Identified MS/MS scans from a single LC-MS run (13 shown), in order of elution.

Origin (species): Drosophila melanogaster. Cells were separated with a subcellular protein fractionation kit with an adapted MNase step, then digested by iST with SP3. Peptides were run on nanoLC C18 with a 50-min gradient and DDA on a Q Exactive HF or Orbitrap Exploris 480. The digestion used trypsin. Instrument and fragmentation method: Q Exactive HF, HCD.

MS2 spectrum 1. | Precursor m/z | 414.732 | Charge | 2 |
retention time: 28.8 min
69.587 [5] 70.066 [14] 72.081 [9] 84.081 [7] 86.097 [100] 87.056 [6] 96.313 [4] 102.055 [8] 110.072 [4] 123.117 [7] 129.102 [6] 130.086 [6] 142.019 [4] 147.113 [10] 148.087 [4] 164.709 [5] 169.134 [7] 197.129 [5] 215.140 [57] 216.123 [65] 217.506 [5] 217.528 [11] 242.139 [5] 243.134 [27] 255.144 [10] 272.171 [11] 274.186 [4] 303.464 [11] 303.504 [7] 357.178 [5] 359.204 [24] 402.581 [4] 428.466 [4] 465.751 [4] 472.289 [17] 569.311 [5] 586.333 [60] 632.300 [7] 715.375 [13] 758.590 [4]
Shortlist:
#1 LENLSPR | 0.99
Chemical formula: C35H61N11O12
Stretches of unproven order: P6-R7
Fragment ions:
69.587 [5] [?] 70.066 [14] [imm P] 72.081 [9] [?] 84.081 [7] [?] 86.097 [100] [imm L/I] 87.056 [6] [imm N] 96.313 [4] [?] 102.055 [8] [imm E] 110.072 [4] [?] 123.117 [7] [?] 129.102 [6] [?] 130.086 [6] [?] 142.019 [4] [?] 147.113 [10] [?] 148.087 [4] [?] 164.709 [5] [?] 169.134 [7] [?] 197.129 [5] [?] 215.140 [57] [a2] 216.123 [65] [?] 217.506 [5] [?] 217.528 [11] [?] 242.139 [5] [?] 243.134 [27] [b2] 255.144 [10] [y2-NH3] 272.171 [11] [y2] 274.186 [4] [?] 303.464 [11] [?] 303.504 [7] [?] 357.178 [5] [b3] 359.204 [24] [y3] 402.581 [4] [?] 428.466 [4] [?] 465.751 [4] [?] 472.289 [17] [y4] 569.311 [5] [y5-NH3] 586.333 [60] [y5] 632.300 [7] [?] 715.375 [13] [y6] 758.590 [4] [?]

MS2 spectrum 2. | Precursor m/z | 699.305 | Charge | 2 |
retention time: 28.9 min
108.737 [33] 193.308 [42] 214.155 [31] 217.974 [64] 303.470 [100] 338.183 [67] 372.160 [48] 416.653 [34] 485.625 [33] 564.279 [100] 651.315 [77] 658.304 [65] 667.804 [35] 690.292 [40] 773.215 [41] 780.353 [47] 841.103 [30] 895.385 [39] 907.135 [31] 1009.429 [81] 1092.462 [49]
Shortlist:
#1 QLM(ox)NDESPEYR | 0.99
Chemical formula: C57H88N16O23S
Stretches of unproven order: Q1-M3, P8-E9, Y10-R11
Fragment ions:
108.737 [33] [?] 193.308 [42] [?] 214.155 [31] [a2] 217.974 [64] [?] 303.470 [100] [?] 338.183 [67] [y2] 372.160 [48] [b3-NH3] 416.653 [34] [?] 485.625 [33] [?] 564.279 [100] [y4] 651.315 [77] [y5] 658.304 [65] [?] 667.804 [35] [?] 690.292 [40] [?] 773.215 [41] [?] 780.353 [47] [y6] 841.103 [30] [?] 895.385 [39] [y7] 907.135 [31] [?] 1009.429 [81] [y8] 1092.462 [49] [y9-CH4SO]

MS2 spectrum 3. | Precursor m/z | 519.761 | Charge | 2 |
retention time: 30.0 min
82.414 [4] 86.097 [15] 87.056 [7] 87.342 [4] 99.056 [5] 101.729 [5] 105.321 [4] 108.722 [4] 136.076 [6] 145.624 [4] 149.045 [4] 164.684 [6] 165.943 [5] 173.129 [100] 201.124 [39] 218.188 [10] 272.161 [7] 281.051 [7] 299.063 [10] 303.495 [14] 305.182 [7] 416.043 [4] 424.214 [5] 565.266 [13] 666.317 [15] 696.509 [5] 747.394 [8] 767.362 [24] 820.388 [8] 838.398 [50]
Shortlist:
#1 SLATTC[+58.0055]VASK | 0.90
Fragment ions:
82.414 [4] [?] 86.097 [15] [imm L/I] 87.056 [7] [?] 87.342 [4] [?] 99.056 [5] [?] 101.729 [5] [?] 105.321 [4] [?] 108.722 [4] [?] 136.076 [6] [?] 145.624 [4] [?] 149.045 [4] [?] 164.684 [6] [?] 165.943 [5] [?] 173.129 [100] [a2] 201.124 [39] [b2] 218.188 [10] [?] 272.161 [7] [b3] 281.051 [7] [?] 299.063 [10] [?] 303.495 [14] [?] 305.182 [7] [y3] 416.043 [4] [?] 424.214 [5] [?] 565.266 [13] [y5] 666.317 [15] [y6] 696.509 [5] [?] 747.394 [8] [?] 767.362 [24] [y7] 820.388 [8] [y8-H2O] 838.398 [50] [y8]

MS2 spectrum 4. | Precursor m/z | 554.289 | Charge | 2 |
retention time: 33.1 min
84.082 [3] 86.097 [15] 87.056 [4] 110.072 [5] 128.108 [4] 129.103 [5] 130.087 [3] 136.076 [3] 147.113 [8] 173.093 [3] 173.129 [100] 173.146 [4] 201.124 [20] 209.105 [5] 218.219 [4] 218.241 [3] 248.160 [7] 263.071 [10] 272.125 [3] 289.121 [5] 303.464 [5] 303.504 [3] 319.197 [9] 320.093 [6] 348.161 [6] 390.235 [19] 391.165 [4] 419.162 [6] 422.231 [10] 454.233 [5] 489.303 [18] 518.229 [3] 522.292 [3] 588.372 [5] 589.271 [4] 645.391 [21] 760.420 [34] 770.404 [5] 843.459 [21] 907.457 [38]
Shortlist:
#1 SIM(ox)DGVVAATK | 0.99
Chemical formula: C46H82N12O17S
Stretches of unproven order: S1-I2
Fragment ions:
84.082 [3] [imm K-NH3] 86.097 [15] [imm L/I] 87.056 [4] [?] 110.072 [5] [?] 128.108 [4] [?] 129.103 [5] [y1-H2O] 130.087 [3] [y1-NH3] 136.076 [3] [?] 147.113 [8] [y1] 173.093 [3] [AT internal] 173.129 [100] [a2] 173.146 [4] [?] 201.124 [20] [b2] 209.105 [5] [?] 218.219 [4] [?] 218.241 [3] [?] 248.160 [7] [y2] 263.071 [10] [M(ox)D internal] 272.125 [3] [DGV internal] 289.121 [5] [?] 303.464 [5] [?] 303.504 [3] [?] 319.197 [9] [y3] 320.093 [6] [M(ox)DG internal] 348.161 [6] [b3] 390.235 [19] [y4] 391.165 [4] [?] 419.162 [6] [M(ox)DGV internal] 422.231 [10] [y9-CH4SO++] 454.233 [5] [y9++] 489.303 [18] [y5] 518.229 [3] [?] 522.292 [3] [parent-CH4SO++] 588.372 [5] [y6] 589.271 [4] [?] 645.391 [21] [y7] 760.420 [34] [y8] 770.404 [5] [?] 843.459 [21] [y9-CH4SO] 907.457 [38] [y9]

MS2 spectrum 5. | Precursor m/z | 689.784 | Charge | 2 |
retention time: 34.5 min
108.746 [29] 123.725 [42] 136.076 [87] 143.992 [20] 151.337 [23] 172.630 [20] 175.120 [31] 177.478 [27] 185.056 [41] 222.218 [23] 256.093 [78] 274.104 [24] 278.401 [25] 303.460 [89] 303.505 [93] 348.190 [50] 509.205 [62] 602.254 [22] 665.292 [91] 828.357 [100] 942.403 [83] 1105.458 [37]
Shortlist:
#1 DSAYNYGVC[+58.0055]NSK | 0.90
Fragment ions:
108.746 [29] [?] 123.725 [42] [?] 136.076 [87] [imm Y] 143.992 [20] [?] 151.337 [23] [?] 172.630 [20] [?] 175.120 [31] [?] 177.478 [27] [?] 185.056 [41] [b2-H2O] 222.218 [23] [?] 256.093 [78] [b3-H2O] 274.104 [24] [b3] 278.401 [25] [?] 303.460 [89] [?] 303.505 [93] [?] 348.190 [50] [y3] 509.205 [62] [y4] 602.254 [22] [?] 665.292 [91] [y6] 828.357 [100] [y7] 942.403 [83] [y8] 1105.458 [37] [y9]

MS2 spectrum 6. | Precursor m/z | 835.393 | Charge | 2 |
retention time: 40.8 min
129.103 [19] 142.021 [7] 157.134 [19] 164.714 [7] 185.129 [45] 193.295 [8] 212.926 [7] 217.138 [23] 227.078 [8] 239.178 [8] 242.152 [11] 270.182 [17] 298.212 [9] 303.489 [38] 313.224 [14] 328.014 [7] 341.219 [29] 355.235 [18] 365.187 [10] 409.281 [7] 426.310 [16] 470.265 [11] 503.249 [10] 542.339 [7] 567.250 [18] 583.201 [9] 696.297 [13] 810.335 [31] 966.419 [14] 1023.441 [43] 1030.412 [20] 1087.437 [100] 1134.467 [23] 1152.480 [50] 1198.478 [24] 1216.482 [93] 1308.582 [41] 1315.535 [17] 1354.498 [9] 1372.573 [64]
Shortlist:
#1 LAIGVEGGYNESDM(ox)AK | 0.99
Chemical formula: C70H112N18O27S
Stretches of unproven order: L1-A2, G8-Y9, S12-D13, M14-K16
Fragment ions:
129.103 [19] [y1-H2O] 142.021 [7] [?] 157.134 [19] [a2] 164.714 [7] [?] 185.129 [45] [b2] 193.295 [8] [?] 212.926 [7] [?] 217.138 [23] [?] 227.078 [8] [?] 239.178 [8] [?] 242.152 [11] [AIG internal] 270.182 [17] [IGV internal] 298.212 [9] [b3] 303.489 [38] [?] 313.224 [14] [?] 328.014 [7] [?] 341.219 [29] [AIGV internal] 355.235 [18] [b4] 365.187 [10] [y3] 409.281 [7] [?] 426.310 [16] [?] 470.265 [11] [?] 503.249 [10] [y5-CH4SO] 542.339 [7] [?] 567.250 [18] [y5] 583.201 [9] [?] 696.297 [13] [y6] 810.335 [31] [y7] 966.419 [14] [y9-CH4SO] 1023.441 [43] [y10-CH4SO] 1030.412 [20] [y9] 1087.437 [100] [y10] 1134.467 [23] [?] 1152.480 [50] [y11-CH4SO] 1198.478 [24] [y11-H2O] 1216.482 [93] [y11] 1308.582 [41] [y13-CH4SO] 1315.535 [17] [y12] 1354.498 [9] [?] 1372.573 [64] [y13]

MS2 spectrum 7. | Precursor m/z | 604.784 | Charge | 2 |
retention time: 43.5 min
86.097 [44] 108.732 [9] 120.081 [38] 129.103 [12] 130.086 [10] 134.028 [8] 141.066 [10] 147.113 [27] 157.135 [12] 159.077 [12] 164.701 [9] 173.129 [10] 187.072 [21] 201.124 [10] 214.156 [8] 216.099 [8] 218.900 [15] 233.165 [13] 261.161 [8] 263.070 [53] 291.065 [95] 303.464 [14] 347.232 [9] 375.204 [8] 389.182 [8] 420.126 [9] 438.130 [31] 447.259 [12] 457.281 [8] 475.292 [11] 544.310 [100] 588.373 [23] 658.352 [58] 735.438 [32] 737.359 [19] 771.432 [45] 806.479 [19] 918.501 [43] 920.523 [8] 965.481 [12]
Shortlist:
#1 C[+58.0055]EFLNPGGSVK | 0.90
Fragment ions:
86.097 [44] [imm L/I] 108.732 [9] [?] 120.081 [38] [imm F] 129.103 [12] [y1-H2O] 130.086 [10] [y1-NH3] 134.028 [8] [a1] 141.066 [10] [?] 147.113 [27] [y1] 157.135 [12] [?] 159.077 [12] [?] 164.701 [9] [?] 173.129 [10] [?] 187.072 [21] [?] 201.124 [10] [?] 214.156 [8] [?] 216.099 [8] [?] 218.900 [15] [?] 233.165 [13] [FL-CO internal] 261.161 [8] [FL internal] 263.070 [53] [a2] 291.065 [95] [b2] 303.464 [14] [?] 347.232 [9] [?] 375.204 [8] [FLN internal] 389.182 [8] [?] 420.126 [9] [b3-H2O] 438.130 [31] [b3] 447.259 [12] [y5] 457.281 [8] [?] 475.292 [11] [?] 544.310 [100] [y6] 588.373 [23] [?] 658.352 [58] [y7] 735.438 [32] [?] 737.359 [19] [?] 771.432 [45] [y8] 806.479 [19] [?] 918.501 [43] [y9] 920.523 [8] [?] 965.481 [12] [?]
Further peaks fit a co-eluting peptide: GETNAFIQSIK (2+, m/z 604.32): 187.072: b2, 347.232: y3, 475.292: y4, 588.373: y5, 735.438: y6, 806.479: y7, 920.523: y8

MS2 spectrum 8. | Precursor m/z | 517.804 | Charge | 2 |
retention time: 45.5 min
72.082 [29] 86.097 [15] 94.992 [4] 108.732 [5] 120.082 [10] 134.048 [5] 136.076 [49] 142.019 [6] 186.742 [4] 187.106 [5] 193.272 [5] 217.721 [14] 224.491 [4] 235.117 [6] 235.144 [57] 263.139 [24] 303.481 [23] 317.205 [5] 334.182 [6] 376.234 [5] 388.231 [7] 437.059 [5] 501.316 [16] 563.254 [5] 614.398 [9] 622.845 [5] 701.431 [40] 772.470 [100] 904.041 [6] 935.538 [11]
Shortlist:
#1 VYASILNVR | 0.99
Chemical formula: C47H79N13O13
Stretches of unproven order: N7-R9
Fragment ions:
72.082 [29] [imm V] 86.097 [15] [imm L/I] 94.992 [4] [?] 108.732 [5] [?] 120.082 [10] [?] 134.048 [5] [?] 136.076 [49] [imm Y] 142.019 [6] [?] 186.742 [4] [?] 187.106 [5] [?] 193.272 [5] [?] 217.721 [14] [?] 224.491 [4] [?] 235.117 [6] [?] 235.144 [57] [a2] 263.139 [24] [b2] 303.481 [23] [?] 317.205 [5] [?] 334.182 [6] [b3] 376.234 [5] [?] 388.231 [7] [y3] 437.059 [5] [?] 501.316 [16] [y4] 563.254 [5] [?] 614.398 [9] [y5] 622.845 [5] [?] 701.431 [40] [y6] 772.470 [100] [y7] 904.041 [6] [?] 935.538 [11] [y8]

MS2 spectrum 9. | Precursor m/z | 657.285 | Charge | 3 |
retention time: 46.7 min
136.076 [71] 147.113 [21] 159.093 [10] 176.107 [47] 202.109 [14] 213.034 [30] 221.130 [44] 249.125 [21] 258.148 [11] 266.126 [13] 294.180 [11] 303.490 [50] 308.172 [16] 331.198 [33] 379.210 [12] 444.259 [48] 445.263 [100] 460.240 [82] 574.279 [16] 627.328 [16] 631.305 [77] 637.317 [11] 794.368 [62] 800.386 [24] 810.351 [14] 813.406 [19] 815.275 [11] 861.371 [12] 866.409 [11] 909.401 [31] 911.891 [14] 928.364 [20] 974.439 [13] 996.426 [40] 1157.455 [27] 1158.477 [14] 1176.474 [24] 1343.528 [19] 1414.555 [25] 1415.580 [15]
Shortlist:
#1 FTIGHAWC[+58.0055]SDYGNPSEK | 0.90
Fragment ions:
136.076 [71] [imm Y] 147.113 [21] [y1] 159.093 [10] [imm W] 176.107 [47] [?] 202.109 [14] [?] 213.034 [30] [?] 221.130 [44] [a2] 249.125 [21] [b2] 258.148 [11] [y2-H2O] 266.126 [13] [GHA internal] 294.180 [11] [?] 303.490 [50] [?] 308.172 [16] [IGH internal] 331.198 [33] [?] 379.210 [12] [IGHA internal] 444.259 [48] [?] 445.263 [100] [?] 460.240 [82] [y4] 574.279 [16] [y5] 627.328 [16] [b6] 631.305 [77] [y6] 637.317 [11] [?] 794.368 [62] [y7] 800.386 [24] [?] 810.351 [14] [?] 813.406 [19] [b7] 815.275 [11] [?] 861.371 [12] [y15++] 866.409 [11] [?] 909.401 [31] [y8] 911.891 [14] [y16++] 928.364 [20] [?] 974.439 [13] [?] 996.426 [40] [y9] 1157.455 [27] [y10] 1158.477 [14] [b10-H2O] 1176.474 [24] [b10] 1343.528 [19] [y11] 1414.555 [25] [y12] 1415.580 [15] [?]

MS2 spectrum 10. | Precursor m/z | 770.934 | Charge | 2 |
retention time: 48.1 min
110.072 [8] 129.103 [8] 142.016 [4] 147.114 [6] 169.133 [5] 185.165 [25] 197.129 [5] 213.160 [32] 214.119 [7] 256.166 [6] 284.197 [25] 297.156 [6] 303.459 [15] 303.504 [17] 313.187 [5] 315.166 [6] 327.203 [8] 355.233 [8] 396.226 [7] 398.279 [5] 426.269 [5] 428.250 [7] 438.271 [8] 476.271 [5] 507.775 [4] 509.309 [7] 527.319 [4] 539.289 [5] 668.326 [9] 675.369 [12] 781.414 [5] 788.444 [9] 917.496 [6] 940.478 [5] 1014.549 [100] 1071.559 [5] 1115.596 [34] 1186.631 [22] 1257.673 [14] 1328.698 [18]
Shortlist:
#1 VLAAATPELAQEISK | 0.99
Chemical formula: C68H117N17O23
Stretches of unproven order: V1-L2, A10-Q11, E12-S14
Fragment ions:
110.072 [8] [?] 129.103 [8] [y1-H2O] 142.016 [4] [?] 147.114 [6] [y1] 169.133 [5] [?] 185.165 [25] [a2] 197.129 [5] [?] 213.160 [32] [b2] 214.119 [7] [AAA internal] 256.166 [6] [LAA internal] 284.197 [25] [b3] 297.156 [6] [?] 303.459 [15] [?] 303.504 [17] [?] 313.187 [5] [LAQ internal] 315.166 [6] [AAAT internal] 327.203 [8] [LAAA internal] 355.233 [8] [b4] 396.226 [7] [?] 398.279 [5] [a5] 426.269 [5] [b5] 428.250 [7] [?] 438.271 [8] [?] 476.271 [5] [y4] 507.775 [4] [y9++] 509.309 [7] [b6-H2O] 527.319 [4] [b6] 539.289 [5] [?] 668.326 [9] [PELAQE internal] 675.369 [12] [y6] 781.414 [5] [?] 788.444 [9] [y7] 917.496 [6] [y8] 940.478 [5] [?] 1014.549 [100] [y9] 1071.559 [5] [?] 1115.596 [34] [y10] 1186.631 [22] [y11] 1257.673 [14] [y12] 1328.698 [18] [y13]

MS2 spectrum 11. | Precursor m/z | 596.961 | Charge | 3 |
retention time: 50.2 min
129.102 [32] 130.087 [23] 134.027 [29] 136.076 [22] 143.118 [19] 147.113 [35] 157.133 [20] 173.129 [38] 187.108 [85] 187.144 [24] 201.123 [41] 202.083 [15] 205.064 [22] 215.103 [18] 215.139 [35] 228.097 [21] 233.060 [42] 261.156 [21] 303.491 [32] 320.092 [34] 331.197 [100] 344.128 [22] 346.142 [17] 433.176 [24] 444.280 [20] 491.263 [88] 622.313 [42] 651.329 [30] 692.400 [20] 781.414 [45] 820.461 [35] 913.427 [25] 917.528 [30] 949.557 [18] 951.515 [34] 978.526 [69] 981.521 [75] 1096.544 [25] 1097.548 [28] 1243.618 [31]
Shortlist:
#1 LSC[+58.0055]AIFDPM[+15.9949]GHVLPSK | 0.90
Fragment ions:
129.102 [32] [y1-H2O] 130.087 [23] [y1-NH3] 134.027 [29] [?] 136.076 [22] [?] 143.118 [19] [?] 147.113 [35] [y1] 157.133 [20] [?] 173.129 [38] [a2] 187.108 [85] [?] 187.144 [24] [?] 201.123 [41] [b2] 202.083 [15] [?] 205.064 [22] [M[+15.9949]G internal] 215.103 [18] [?] 215.139 [35] [?] 228.097 [21] [?] 233.060 [42] [C[+58.0055]A internal] 261.156 [21] [?] 303.491 [32] [?] 320.092 [34] [SC[+58.0055]A internal] 331.197 [100] [y3] 344.128 [22] [b3-H2O] 346.142 [17] [C[+58.0055]AI internal] 433.176 [24] [b4] 444.280 [20] [y4] 491.263 [88] [y9++] 622.313 [42] [y11++] 651.329 [30] [PM[+15.9949]GHVL internal] 692.400 [20] [?] 781.414 [45] [?] 820.461 [35] [?] 913.427 [25] [?] 917.528 [30] [?] 949.557 [18] [?] 951.515 [34] [?] 978.526 [69] [?] 981.521 [75] [y9] 1096.544 [25] [y10] 1097.548 [28] [y10 M+1] 1243.618 [31] [y11]

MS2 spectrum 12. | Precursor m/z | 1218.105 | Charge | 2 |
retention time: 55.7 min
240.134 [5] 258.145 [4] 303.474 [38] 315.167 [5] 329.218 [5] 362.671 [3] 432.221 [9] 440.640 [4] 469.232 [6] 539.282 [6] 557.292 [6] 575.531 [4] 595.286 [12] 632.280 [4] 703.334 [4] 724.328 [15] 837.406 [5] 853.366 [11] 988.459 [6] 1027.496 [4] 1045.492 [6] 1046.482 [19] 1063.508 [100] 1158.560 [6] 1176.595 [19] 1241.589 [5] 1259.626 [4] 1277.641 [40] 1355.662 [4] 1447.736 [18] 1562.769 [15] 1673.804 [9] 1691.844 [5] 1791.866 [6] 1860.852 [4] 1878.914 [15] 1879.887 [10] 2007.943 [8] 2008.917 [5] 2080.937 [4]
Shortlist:
#1 LGSVAESTQDGITLPLEEYNGNK | 0.99
Chemical formula: C104H167N27O40
Stretches of unproven order: L1-S3, V4-A5, T8-Q9, P15-L16, N20-K23
Fragment ions:
240.134 [5] [b3-H2O] 258.145 [4] [b3] 303.474 [38] [?] 315.167 [5] [GSVA internal] 329.218 [5] [?] 362.671 [3] [?] 432.221 [9] [y4] 440.640 [4] [?] 469.232 [6] [PLEE internal] 539.282 [6] [b6-H2O] 557.292 [6] [b6] 575.531 [4] [?] 595.286 [12] [y5] 632.280 [4] [?] 703.334 [4] [?] 724.328 [15] [y6] 837.406 [5] [y15-NH3++] 853.366 [11] [y7] 988.459 [6] [b10] 1027.496 [4] [?] 1045.492 [6] [b11] 1046.482 [19] [y9-NH3] 1063.508 [100] [y9] 1158.560 [6] [b12] 1176.595 [19] [y10] 1241.589 [5] [b13-H2O] 1259.626 [4] [b13] 1277.641 [40] [y11] 1355.662 [4] [b14-NH3] 1447.736 [18] [y13] 1562.769 [15] [y14] 1673.804 [9] [y15-NH3] 1691.844 [5] [?] 1791.866 [6] [y16] 1860.852 [4] [?] 1878.914 [15] [y17] 1879.887 [10] [?] 2007.943 [8] [y18] 2008.917 [5] [?] 2080.937 [4] [?]

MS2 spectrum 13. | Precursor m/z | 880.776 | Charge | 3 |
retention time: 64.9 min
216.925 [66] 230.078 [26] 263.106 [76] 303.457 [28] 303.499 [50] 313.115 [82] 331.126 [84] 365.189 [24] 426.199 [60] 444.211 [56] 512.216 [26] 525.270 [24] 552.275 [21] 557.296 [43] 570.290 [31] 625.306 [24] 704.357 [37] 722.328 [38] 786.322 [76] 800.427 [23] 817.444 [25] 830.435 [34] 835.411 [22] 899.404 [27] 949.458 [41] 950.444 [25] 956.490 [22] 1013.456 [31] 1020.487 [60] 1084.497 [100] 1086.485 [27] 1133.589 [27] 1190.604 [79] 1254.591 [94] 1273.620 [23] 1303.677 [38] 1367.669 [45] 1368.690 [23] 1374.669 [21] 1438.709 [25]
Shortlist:
#1 DNTLLFLGAGEAALGIANLC[+58.0055]LM[+15.9949]AM[+15.9949]K | 0.90
Fragment ions:
216.925 [66] [?] 230.078 [26] [b2] 263.106 [76] [?] 303.457 [28] [?] 303.499 [50] [?] 313.115 [82] [b3-H2O] 331.126 [84] [b3] 365.189 [24] [y3] 426.199 [60] [b4-H2O] 444.211 [56] [b4] 512.216 [26] [y4] 525.270 [24] [?] 552.275 [21] [?] 557.296 [43] [b5] 570.290 [31] [?] 625.306 [24] [y5] 704.357 [37] [b6] 722.328 [38] [?] 786.322 [76] [y6] 800.427 [23] [b7-NH3] 817.444 [25] [b7] 830.435 [34] [?] 835.411 [22] [y7-CH4SO] 899.404 [27] [y7] 949.458 [41] [?] 950.444 [25] [?] 956.490 [22] [?] 1013.456 [31] [y8] 1020.487 [60] [y9-CH4SO] 1084.497 [100] [y9] 1086.485 [27] [?] 1133.589 [27] [?] 1190.604 [79] [?] 1254.591 [94] [y11] 1273.620 [23] [?] 1303.677 [38] [y12-CH4SO] 1367.669 [45] [y12] 1368.690 [23] [?] 1374.669 [21] [?] 1438.709 [25] [y13]